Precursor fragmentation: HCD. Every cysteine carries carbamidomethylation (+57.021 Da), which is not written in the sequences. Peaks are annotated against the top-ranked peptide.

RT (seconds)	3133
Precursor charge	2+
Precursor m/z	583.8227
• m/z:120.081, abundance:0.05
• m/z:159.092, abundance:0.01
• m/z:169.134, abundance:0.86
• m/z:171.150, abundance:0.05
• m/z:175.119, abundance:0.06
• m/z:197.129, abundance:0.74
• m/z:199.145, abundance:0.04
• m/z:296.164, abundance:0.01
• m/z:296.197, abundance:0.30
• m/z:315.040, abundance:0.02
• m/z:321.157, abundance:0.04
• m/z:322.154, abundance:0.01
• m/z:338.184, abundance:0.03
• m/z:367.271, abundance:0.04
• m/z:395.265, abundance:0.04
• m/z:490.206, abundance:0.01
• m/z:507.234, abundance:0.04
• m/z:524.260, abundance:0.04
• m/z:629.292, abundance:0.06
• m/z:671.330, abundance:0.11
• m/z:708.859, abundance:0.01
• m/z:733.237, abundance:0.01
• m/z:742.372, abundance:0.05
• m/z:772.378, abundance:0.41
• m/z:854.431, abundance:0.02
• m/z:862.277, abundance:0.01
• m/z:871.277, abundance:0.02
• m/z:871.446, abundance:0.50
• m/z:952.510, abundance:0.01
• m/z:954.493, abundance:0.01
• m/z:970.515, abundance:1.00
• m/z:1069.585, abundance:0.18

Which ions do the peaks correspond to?
120.08: imm(F), 159.09: imm(W), 169.13: a2, 171.15: internal VV-CO, 175.12: y1, 197.13: b2, 199.15: internal VV, 296.20: b3, 321.16: y2-NH3, 338.18: y2, 367.27: a4, 395.27: b4, 507.23: y3-NH3, 524.26: y3, 671.33: y4, 772.38: y5, 871.45: y6, 952.51: y7-H2O, 970.52: y7, 1069.59: y8

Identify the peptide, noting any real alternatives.
PVVVTFWYR
How sure: 0.99

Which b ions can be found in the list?
b2, b3 and b4.